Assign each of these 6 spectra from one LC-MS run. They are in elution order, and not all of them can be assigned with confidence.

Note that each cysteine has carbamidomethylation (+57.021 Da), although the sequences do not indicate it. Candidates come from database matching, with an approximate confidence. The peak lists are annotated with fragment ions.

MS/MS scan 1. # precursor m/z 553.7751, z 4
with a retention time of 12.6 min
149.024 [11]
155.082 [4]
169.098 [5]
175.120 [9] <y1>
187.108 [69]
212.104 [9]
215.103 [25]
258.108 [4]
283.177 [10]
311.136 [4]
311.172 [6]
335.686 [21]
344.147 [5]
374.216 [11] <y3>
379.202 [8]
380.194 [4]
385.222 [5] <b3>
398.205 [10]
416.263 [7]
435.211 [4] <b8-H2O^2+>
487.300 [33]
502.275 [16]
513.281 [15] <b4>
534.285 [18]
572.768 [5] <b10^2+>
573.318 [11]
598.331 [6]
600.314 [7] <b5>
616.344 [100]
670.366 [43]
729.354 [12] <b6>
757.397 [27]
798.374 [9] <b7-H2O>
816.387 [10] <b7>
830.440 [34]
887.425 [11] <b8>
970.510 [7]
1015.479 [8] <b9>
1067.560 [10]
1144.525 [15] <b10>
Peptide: REVQSESAQEPGGVSPAEAQR
Confidence: 0.90
Calculated monoisotopic mass: 2211.0516 Da | Share of listed intensity explained: 19% | Source protein: Baculoviral IAP repeat-containing protein 7 (BIRC7, Q96CA5) | Protein's organism: Homo sapiens | Observed mass: 2211.071 Da | Residues the ladder does not order: R1-V3, P11-E18, A19-Q20

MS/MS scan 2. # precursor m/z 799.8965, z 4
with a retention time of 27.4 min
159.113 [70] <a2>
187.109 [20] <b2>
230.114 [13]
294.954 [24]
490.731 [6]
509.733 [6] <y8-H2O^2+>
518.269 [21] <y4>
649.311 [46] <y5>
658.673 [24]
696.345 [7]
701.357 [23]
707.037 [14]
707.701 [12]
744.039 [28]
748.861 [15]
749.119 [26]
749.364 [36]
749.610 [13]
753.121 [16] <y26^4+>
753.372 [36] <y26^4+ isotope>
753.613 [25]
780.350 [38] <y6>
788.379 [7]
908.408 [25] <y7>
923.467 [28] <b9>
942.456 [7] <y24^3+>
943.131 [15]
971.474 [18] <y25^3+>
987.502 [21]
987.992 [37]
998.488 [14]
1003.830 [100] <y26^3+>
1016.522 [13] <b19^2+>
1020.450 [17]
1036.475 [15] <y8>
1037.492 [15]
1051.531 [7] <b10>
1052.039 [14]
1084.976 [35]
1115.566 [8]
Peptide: SVPSGNRPQQDQQGRPLSVQQQMMQQSR with an M+1 precursor
Confidence: 0.90
Calculated monoisotopic mass: 3194.5422 Da | Share of listed intensity explained: 51% | Source protein: Trinucleotide repeat-containing gene 6A protein (TNRC6A, Q8NDV7) | Protein's organism: Homo sapiens | Observed mass: 3195.557 Da (M+1 peak) | Residues the ladder does not order: S1-V2, G5-Q9, D11-V19, Q25-R28

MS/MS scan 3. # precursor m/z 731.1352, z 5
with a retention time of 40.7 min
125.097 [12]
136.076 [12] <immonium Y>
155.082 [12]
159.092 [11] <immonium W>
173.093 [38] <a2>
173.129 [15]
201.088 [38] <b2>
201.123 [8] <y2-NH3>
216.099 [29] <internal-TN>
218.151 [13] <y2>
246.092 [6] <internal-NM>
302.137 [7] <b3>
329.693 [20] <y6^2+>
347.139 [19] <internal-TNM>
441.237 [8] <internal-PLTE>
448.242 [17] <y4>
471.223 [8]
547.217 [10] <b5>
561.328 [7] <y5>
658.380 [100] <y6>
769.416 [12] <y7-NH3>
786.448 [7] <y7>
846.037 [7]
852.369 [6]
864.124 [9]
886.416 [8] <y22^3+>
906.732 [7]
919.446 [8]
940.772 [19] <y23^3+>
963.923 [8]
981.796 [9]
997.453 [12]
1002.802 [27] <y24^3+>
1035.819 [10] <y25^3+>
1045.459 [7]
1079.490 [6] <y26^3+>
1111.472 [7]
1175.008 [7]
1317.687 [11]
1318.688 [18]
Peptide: AETNMVWYDWM[Oxidation]RPSHAQLHSDYMQPLTEAK
Confidence: 0.45
Lower-ranked matches: AETNMVWYDWMRPSHAQLHSDYM[Oxidation]QPLTEAK (0.35); AETNM[Oxidation]VWYDWMRPSHAQLHSDYMQPLTEAK (0.05)
Source protein: Xaa-Pro aminopeptidase 3 (XPNPEP3, Q9NQH7) | Protein's organism: Homo sapiens | Observed mass: 3650.640 Da

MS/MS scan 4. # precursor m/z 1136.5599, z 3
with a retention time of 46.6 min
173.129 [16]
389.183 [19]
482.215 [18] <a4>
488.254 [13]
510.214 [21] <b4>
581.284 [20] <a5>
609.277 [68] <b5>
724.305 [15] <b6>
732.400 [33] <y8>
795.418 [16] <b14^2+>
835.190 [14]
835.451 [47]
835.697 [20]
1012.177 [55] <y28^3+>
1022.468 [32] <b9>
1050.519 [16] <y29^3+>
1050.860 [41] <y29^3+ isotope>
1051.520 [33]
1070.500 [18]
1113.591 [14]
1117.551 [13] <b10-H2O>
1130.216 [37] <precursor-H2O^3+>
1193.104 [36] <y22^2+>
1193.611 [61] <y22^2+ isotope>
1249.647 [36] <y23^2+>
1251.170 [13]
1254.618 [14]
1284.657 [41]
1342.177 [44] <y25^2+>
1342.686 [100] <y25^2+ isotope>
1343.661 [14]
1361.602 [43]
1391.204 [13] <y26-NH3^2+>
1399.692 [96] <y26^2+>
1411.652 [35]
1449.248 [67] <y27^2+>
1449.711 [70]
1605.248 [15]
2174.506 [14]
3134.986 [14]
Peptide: AWDHVDGQILGQLRPLTEEEEEEGAGATLSR with an M+1 precursor
Confidence: 0.60
Lower-ranked matches: another sequence or form (0.40)
Observed mass: 3406.658 Da (M+1 peak)

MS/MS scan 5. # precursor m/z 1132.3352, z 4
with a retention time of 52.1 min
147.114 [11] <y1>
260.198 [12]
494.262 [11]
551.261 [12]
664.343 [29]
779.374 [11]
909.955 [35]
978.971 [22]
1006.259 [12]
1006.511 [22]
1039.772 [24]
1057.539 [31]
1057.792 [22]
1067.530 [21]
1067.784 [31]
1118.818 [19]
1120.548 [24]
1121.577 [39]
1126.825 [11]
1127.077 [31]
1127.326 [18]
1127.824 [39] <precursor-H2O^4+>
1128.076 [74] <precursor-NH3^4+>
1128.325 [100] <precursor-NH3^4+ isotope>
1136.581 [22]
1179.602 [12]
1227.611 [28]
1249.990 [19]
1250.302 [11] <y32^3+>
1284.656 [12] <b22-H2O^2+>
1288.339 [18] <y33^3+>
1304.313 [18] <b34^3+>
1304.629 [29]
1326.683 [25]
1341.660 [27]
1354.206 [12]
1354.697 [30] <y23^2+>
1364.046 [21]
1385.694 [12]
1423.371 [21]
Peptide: [Acetyl]-LGQPLLNENPQLSEGWEIPKYHQVFSHIVSLEGQEIQVK
Confidence: 0.45
Lower-ranked matches: another sequence or form (0.55)
Observed mass: 4525.312 Da

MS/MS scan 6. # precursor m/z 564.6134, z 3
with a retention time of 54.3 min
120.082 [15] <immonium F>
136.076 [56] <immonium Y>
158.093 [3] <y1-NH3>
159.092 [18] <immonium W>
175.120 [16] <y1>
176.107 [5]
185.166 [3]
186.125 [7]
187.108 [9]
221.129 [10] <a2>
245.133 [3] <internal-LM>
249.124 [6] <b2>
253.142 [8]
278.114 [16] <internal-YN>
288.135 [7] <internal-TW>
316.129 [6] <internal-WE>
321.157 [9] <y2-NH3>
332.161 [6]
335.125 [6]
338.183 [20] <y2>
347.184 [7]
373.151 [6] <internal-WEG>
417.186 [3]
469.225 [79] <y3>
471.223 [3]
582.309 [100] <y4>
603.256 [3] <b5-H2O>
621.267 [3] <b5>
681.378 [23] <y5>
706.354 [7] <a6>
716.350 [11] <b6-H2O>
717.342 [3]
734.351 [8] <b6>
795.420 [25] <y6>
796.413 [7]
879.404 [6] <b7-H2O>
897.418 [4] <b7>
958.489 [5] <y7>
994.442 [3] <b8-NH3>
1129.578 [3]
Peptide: FTWEGLYNVLMYR
Confidence: 0.99
Calculated monoisotopic mass: 1690.8177 Da | Share of listed intensity explained: 87% | Source protein: Ubiquitin carboxyl-terminal hydrolase 11 (USP11, P51784) | Protein's organism: Homo sapiens | Observed mass: 1690.818 Da | Residues the ladder does not order: F1-T2, W3-G5

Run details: This sample is of Homo sapiens origin. Protein digestion was performed with trypsin. Fragmentation: HCD.